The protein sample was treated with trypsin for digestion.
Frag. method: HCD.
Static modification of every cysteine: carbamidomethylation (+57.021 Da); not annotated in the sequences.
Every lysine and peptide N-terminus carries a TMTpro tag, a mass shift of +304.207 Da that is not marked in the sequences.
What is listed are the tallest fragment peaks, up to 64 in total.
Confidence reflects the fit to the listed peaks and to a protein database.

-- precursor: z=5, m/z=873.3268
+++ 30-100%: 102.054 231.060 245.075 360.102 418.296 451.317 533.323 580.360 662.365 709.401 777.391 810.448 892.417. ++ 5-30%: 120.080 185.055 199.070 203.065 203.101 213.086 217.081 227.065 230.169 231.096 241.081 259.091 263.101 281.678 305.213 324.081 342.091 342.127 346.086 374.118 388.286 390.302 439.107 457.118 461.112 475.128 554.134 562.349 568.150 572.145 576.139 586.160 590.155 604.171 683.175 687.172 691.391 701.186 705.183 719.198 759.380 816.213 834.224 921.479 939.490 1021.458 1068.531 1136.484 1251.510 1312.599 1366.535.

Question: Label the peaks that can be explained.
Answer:
- 451.317: y_1 +K
- 580.360: y_2 +E
- 709.401: y_3 +E
- 810.448: y_4 +T
- 939.490: y_5 +E
- 1068.531: y_6 +E
- 1312.599: y_8 +DE
- 418.296: b_1 +L
- 533.323: b_2 +D
- 662.365: b_3 +E
- 777.391: b_4 +D
- 892.417: b_5 +D
- 1021.458: b_6 +E
- 1136.484: b_7 +D
- 1251.510: b_8 +D
- 1366.535: b_9 +D
- 562.349: y_2-H2O
- 281.678: y_2-H2O++
- 691.391: y_3-H2O
- 921.479: y_5-H2O
- 759.380: b_4-H2O
- 390.302: a_1
- 203.065: int DD-CO
- 203.101: int ET-CO
- 213.086: int ET-H2O
- 217.081: int DE-CO
- 227.065: int DE-H2O
- 231.060: int DD
- 231.096: int ET
- 241.081: int EE-H2O
- 245.075: int DE
- 259.091: int EE
- 263.101: int DF
- 342.091: int DED-H2O
- 346.086: int DDD
- 360.102: int DED
- 374.118: int DEE
- 461.112: int DDDD
- 475.128: int DEDD
- 102.054: immonium E
- 120.080: immonium F
- 305.213: cleaved tag

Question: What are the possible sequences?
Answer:
* LDEDDEDDDEDDEDDEDDDDDDFDEEETEEK (near certain)

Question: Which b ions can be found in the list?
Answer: b1, b2, b3, b4, b5, b6, b7, b8 and b9.

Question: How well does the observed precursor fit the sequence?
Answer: Taking 873.3281 as the calculated m/z, the error equals -1.4 ppm.

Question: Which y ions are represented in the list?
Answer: y1, y2, y3, y4, y5, y6 and y8.